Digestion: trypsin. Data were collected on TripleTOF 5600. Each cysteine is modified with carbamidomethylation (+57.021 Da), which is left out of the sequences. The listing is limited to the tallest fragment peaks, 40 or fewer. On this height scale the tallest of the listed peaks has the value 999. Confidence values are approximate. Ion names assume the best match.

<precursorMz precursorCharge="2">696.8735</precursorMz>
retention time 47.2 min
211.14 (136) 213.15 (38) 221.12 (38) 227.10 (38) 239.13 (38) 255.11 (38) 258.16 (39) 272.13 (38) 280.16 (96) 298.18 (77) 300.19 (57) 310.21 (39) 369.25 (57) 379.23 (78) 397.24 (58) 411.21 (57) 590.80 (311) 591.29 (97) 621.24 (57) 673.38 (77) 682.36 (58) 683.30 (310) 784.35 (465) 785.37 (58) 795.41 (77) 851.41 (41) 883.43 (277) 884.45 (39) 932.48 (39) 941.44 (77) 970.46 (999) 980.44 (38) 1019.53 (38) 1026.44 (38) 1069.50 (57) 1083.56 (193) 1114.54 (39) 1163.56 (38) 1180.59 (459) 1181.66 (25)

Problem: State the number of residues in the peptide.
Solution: The peptide has 13 residues.

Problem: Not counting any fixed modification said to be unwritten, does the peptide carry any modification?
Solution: No, none.

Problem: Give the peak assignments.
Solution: 970.46: y9+ | 784.35: y7+ | 1180.59: y11+ | 590.80: y11++ | 683.30: y6+ | 883.43: y8+ | 1083.56: y10+ | 211.14: internal IP | 298.18: internal PIS | 397.24: internal PISV | 300.19: internal ISV | 310.21: b3+ | 272.13: y2-NH3+ | 1163.56: y11-NH3+

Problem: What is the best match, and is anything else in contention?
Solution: VIPISVTGSSYNR (very strong, 99%)

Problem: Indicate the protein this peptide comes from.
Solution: Synemin, intermediate filament protein (synm, A0A8C7RFU1), residues 377 to 389 (not unique: other genes encoding it, 1).

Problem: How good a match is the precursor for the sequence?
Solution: Since the calculated m/z is 696.8777, the error works out to -6.0 ppm.

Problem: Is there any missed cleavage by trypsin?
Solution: None present.